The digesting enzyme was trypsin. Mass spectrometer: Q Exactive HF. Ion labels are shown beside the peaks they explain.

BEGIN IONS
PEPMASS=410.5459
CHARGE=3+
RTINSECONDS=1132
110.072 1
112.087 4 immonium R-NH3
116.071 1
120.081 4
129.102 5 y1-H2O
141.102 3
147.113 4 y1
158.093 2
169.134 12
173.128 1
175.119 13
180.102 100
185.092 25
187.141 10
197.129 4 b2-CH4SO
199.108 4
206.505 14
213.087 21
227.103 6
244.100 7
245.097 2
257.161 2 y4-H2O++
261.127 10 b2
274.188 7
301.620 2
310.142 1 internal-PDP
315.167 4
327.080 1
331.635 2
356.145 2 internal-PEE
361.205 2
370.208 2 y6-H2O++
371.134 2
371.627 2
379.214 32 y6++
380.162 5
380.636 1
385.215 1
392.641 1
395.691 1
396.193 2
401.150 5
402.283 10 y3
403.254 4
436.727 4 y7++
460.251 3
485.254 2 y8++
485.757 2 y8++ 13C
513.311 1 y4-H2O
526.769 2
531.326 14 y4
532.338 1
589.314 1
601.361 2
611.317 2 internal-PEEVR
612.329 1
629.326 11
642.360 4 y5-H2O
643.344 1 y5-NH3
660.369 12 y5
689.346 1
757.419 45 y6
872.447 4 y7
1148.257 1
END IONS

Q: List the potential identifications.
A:
  LM[Oxidation]PDPEEVRK [99%]

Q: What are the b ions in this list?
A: b2.